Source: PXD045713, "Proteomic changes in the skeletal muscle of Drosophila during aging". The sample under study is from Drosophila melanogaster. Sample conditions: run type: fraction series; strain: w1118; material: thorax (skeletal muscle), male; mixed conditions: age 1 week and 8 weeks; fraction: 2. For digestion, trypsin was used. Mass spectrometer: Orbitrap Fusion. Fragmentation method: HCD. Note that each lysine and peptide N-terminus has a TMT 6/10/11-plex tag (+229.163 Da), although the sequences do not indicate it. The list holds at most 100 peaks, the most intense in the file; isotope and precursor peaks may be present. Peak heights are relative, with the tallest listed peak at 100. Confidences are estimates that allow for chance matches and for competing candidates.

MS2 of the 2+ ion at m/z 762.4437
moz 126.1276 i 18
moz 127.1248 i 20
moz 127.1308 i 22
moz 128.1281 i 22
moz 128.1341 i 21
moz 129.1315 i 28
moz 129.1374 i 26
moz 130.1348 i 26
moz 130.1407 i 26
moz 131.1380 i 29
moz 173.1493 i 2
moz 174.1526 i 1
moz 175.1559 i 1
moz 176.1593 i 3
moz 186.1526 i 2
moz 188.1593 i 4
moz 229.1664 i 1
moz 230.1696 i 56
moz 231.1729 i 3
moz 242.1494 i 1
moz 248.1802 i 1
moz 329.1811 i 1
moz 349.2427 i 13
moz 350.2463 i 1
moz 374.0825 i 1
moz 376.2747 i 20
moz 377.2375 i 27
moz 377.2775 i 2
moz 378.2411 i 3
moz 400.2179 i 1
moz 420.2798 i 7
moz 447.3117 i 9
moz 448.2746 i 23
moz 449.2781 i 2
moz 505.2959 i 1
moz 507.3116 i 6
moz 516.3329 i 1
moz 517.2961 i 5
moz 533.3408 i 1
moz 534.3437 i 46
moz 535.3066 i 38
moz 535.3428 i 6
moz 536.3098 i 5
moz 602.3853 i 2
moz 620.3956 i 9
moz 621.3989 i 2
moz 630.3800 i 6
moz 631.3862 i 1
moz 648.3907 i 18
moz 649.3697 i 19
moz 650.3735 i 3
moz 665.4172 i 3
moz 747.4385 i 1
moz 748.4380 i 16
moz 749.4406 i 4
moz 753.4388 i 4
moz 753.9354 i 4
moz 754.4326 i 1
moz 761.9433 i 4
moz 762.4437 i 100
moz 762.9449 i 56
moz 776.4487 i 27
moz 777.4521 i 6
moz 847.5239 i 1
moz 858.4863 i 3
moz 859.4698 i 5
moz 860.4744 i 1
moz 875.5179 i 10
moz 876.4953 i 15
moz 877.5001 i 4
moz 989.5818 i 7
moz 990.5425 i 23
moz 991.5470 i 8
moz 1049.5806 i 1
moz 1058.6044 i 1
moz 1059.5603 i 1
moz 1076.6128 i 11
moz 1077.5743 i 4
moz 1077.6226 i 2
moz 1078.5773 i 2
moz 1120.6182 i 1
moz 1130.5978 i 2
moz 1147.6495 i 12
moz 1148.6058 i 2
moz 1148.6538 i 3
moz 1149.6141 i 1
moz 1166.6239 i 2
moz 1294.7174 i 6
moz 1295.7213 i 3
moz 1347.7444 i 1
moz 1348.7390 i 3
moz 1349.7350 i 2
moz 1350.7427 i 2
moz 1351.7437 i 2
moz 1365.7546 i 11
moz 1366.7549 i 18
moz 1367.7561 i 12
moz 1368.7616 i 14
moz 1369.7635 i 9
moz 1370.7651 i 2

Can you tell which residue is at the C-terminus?
Lysine, written K.

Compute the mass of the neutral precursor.
Using (m/z − 1.00728) × 2, the mass is 1522.873 Da.

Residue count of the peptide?
10 residues long.

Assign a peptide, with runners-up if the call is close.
{"FASIQVDSAK": 0.99}

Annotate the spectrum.
y1 (376.27), y2 (447.31), y3 (534.34), y4 (649.37), y5 (748.44), y6 (876.50), y7 (989.58), y8 (1076.61), y9 (1147.65), b1 (377.24), b2 (448.27), b3 (535.31), b4 (648.39), b5 (776.45), b6 (875.52), b7 (990.54), b8 (1077.57), b9 (1148.61), y3-H2O (516.33), y6-NH3 (859.47), y8-H2O (1058.60), b3-H2O (517.30), b4-H2O (630.38), b6-NH3 (858.49), b8-H2O (1059.56), b9-H2O (1130.60), a1 (349.24), a2 (420.28), a3 (507.31), a4 (620.40), a6 (847.52), a8 (1049.58), a9 (1120.62), parent-H2O++ (753.44), parent++ (762.44), internal IQ (242.15), internal SIQ (329.18), internal ASIQ (400.22), tag ion (230.17), tag reporter (126.13), tag reporter (127.12), tag reporter (127.13), tag reporter (128.13), tag reporter (128.13), tag reporter (129.13), tag reporter (129.14), tag reporter (130.13), tag reporter (130.14), tag reporter (131.14), tag ion isotope (231.17), a1 isotope (350.25), y1 isotope (377.28), b1 isotope (378.24), b2 isotope (449.28), y3 isotope (535.34), b3 isotope (536.31), a4 isotope (621.40), b4-H2O isotope (631.39), y4 isotope (650.37), y5 isotope (749.44), parent-H2O++ isotope (753.94), parent-H2O++ 2nd isotope (754.43), parent++ isotope (762.94), b5 isotope (777.45), y6-NH3 isotope (860.47), y6 isotope (877.50), b7 isotope (991.55), y8 isotope (1077.62), b8 isotope (1078.58), y9 isotope (1148.65), b9 isotope (1149.61)

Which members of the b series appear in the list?
b1, b2, b3, b4, b5, b6, b7, b8 and b9.

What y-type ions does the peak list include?
y1, y2, y3, y4, y5, y6, y7, y8 and y9.

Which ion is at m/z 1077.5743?
The signal at m/z 1077.5743 corresponds to b8, namely the first 8 residues (FASIQVDS), charge 1+.